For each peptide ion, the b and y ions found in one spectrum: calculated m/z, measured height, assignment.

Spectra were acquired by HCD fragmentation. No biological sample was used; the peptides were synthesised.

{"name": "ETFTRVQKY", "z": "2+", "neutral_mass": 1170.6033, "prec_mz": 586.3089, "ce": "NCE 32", "mz": [182.081, 231.098, 310.176, 378.166, 397.730, 431.725, 438.235, 471.264, 495.772, 521.788, 537.303, 635.315, 693.404, 734.383, 794.452, 862.442, 941.520, 990.537, 1042.568], "relInt": [31, 31, 65, 1, 3, 2, 5, 26, 31, 27, 4, 30, 20, 29, 63, 82, 100, 24, 14], "assignment": ["y1", "b2", "y2", "b3", "y6²⁺", "b7²⁺", "y3", "y7²⁺", "b8²⁺", "y8²⁺", "y4", "b5", "y5", "b6", "y6", "b7", "y7", "b8", "y8"]}

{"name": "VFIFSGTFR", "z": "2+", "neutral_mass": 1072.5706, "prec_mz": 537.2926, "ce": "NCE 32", "mz": [175.119, 247.144, 322.187, 360.228, 423.235, 480.257, 567.289, 714.357, 827.441, 974.509], "relInt": [4, 68, 1, 7, 1, 13, 47, 100, 87, 13], "assignment": ["y1", "b2", "y2", "b3", "y3", "y4", "y5", "y6", "y7", "y8"]}

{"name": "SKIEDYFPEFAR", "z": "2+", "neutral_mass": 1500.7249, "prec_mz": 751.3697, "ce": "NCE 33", "mz": [175.119, 216.134, 246.156, 329.218, 393.224, 458.261, 522.267, 573.288, 619.320, 707.854, 736.351, 766.388, 883.420, 929.452, 1044.479, 1173.521, 1286.605], "relInt": [14, 93, 5, 44, 17, 14, 3, 12, 69, 8, 5, 44, 4, 66, 55, 100, 78], "assignment": ["y1", "b2", "y2", "b3", "y3", "b4", "y4", "b5", "y5", "y11²⁺", "b6", "y6", "b7", "y7", "y8", "y9", "y10"]}